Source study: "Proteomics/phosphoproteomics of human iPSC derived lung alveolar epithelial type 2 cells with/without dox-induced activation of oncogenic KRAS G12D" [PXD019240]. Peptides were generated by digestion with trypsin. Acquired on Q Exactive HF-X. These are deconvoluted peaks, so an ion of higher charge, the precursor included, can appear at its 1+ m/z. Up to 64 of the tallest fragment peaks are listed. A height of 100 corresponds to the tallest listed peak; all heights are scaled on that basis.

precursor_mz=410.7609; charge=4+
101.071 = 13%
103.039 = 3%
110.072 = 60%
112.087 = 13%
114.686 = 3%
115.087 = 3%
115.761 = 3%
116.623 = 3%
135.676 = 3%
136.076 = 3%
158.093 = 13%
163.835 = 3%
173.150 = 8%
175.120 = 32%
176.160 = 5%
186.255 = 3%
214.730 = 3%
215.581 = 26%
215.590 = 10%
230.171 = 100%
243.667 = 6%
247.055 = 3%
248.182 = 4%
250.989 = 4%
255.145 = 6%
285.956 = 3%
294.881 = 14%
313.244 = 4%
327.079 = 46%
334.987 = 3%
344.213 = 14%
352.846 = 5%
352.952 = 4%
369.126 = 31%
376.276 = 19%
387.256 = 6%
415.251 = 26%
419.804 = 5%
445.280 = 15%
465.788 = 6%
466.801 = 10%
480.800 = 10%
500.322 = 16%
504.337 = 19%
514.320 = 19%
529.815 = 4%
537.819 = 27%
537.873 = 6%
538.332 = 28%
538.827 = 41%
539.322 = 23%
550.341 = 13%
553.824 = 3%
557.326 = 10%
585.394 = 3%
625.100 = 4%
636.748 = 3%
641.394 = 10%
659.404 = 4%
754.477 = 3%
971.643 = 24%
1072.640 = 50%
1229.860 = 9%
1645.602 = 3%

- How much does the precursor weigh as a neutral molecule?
  Mass (neutral) 1639.014 Da, computed as (m/z − 1.00728) × 4.

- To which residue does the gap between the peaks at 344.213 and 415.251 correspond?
  It works out to 71.038, which fits alanine (A) (residue mass 71.037).

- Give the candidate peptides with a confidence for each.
  (tmt)-NAVQK(tmt)HQK(tmt) (prob. 0.99)

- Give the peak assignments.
  * 376.276 = y1
* 504.337 = y2
* 641.394 = y3
* 344.213 = b1
* 415.251 = b2
* 514.320 = b3
* 500.322 = b5^2+
* 387.256 = a2
* 585.394 = internal VQK(tmt)
* 101.071 = immonium Q
* 110.072 = immonium H
* 230.171 = tag ion

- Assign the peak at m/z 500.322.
  m/z 500.322 corresponds to b5^2+, i.e. the first 5 residues (NAVQK), charge 2+.

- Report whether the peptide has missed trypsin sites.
  The number of missed sites is 1: after K5.

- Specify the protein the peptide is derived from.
  RRP15-like protein (RRP15, Q9Y3B9), residues 175 to 182.